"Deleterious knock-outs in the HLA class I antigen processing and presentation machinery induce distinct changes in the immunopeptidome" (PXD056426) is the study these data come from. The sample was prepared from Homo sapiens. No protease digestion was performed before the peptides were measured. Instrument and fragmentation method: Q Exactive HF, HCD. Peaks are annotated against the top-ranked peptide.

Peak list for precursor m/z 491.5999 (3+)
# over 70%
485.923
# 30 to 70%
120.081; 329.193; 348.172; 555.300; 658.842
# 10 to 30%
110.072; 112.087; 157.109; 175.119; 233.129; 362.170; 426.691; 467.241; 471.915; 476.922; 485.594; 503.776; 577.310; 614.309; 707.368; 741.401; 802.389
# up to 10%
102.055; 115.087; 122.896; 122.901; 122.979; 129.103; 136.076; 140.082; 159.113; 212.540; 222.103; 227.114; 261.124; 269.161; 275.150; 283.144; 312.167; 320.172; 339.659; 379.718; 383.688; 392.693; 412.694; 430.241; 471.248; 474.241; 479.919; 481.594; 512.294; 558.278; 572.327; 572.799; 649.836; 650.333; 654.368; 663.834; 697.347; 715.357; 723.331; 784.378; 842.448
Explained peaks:
175.119: y1 +R
329.193: y3 +PG
572.327: y5 +SR
379.718: y7 2+ +SV
430.241: y8 2+ +T
503.776: y9 2+ +F
577.310: y10 2+ +F
658.842: y11 2+ +Y
320.172: b2 +RY
467.241: b3 +F
614.309: b4 +F
715.357: b5 +T
802.389: b6 +S
572.799: b9 2+ +VSR
649.836: b11 2+ +PG
157.109: y1-H2O
312.167: y3-NH3
555.300: y5-NH3
654.368: y6-NH3
741.401: y7-NH3
842.448: y8-NH3
650.333: y11-NH3 2+
697.347: b5-H2O
784.378: b6-H2O
392.693: b6-H2O 2+
485.594: p-H2O 3+
485.923: p-NH3 3+
112.087: imm R-NH3
120.081: imm F
136.076: imm Y
Assignment: RYFFTSVSRPGR
Reliability: almost certain
Modified residues: none
Elemental formula: C67H101N21O17
Theoretical neutral mass: 1471.7684 Da
Precursor error: +6.4 ppm
Cleavages seen: 9 of 11
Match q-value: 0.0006
Protein match: HLA class I histocompatibility antigen, A alpha chain (HLA-A, P04439)
Position in protein: 30-41
Organism: Homo sapiens
Observed mass: 1471.778 Da